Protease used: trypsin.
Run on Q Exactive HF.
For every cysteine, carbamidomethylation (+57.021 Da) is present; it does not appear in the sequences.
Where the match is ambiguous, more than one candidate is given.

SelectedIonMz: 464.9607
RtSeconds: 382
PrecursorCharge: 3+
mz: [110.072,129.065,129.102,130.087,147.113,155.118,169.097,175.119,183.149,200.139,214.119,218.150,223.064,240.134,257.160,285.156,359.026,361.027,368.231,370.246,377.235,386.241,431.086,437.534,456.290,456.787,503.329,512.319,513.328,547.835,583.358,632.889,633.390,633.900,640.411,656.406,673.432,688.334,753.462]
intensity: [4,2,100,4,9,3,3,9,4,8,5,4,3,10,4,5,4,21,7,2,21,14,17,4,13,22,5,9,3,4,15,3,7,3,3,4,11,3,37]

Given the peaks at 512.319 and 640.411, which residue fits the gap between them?
The two peaks differ by 128.092; this matches lysine (K), residue mass 128.095.

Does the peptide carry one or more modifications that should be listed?
No reportable modification.

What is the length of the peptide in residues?
It has 15 residues.

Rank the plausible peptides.
KVAAAAKPAAKPAAK
Chance of being right: 99%

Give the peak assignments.
129.10 y1-H2O+, 130.09 y1-NH3+, 147.11 y1+, 200.14 y2-H2O+, 214.12 internal AAA, 218.15 y2+, 240.13 internal PAA, 285.16 internal AAAA, 368.23 y4-H2O+, 370.25 b4+, 377.24 y8++, 386.24 y4+, 512.32 b6+, 547.84 y12++, 583.36 y13++, 632.89 y14++, 640.41 b7+, 656.41 y7+, 753.46 y8+